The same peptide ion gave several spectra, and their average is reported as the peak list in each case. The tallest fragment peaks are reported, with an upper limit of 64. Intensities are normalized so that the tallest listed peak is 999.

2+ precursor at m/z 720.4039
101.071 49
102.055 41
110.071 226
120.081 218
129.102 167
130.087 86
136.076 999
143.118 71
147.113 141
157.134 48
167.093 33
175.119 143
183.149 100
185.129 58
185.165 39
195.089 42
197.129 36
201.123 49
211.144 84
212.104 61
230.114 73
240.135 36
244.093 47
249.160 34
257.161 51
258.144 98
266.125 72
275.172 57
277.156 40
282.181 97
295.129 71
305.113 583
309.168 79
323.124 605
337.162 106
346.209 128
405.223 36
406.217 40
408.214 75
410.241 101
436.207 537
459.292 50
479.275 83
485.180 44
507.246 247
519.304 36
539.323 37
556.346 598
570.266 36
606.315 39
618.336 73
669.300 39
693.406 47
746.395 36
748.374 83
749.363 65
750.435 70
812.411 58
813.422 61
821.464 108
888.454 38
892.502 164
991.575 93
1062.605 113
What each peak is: 147.113: y1, 275.172: y2, 346.209: y3, 459.292: y4, 556.346: y5, 693.406: y6, 821.464: y8, 892.502: y9, 991.575: y10, 1062.605: y11, 129.102: y1-H2O, 130.087: y1-NH3, 257.161: y2-H2O, 258.144: y2-NH3, 539.323: y5-NH3, 266.125: int. AGH, 282.181: int. PLA, 337.162: int. AAGH, 405.223: int. GHPL, 410.241: int. PLAQ, 101.071: imm Q, 110.071: imm H, 136.076: imm Y
Proposed peptide: TYLAVAAGHPLAQK
Confidence: firm, 99%
Could also be: none close
Modifications: none
Monoisotopic mass: 1438.7932 Da
Share of listed intensity explained: 46%
Protein match: Leucine--tRNA ligase (leuS, P07813)
Residues whose order the peaks leave open: T1-L3, A7-G8

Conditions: Sample: Escherichia coli. Precursor fragmentation: HCD.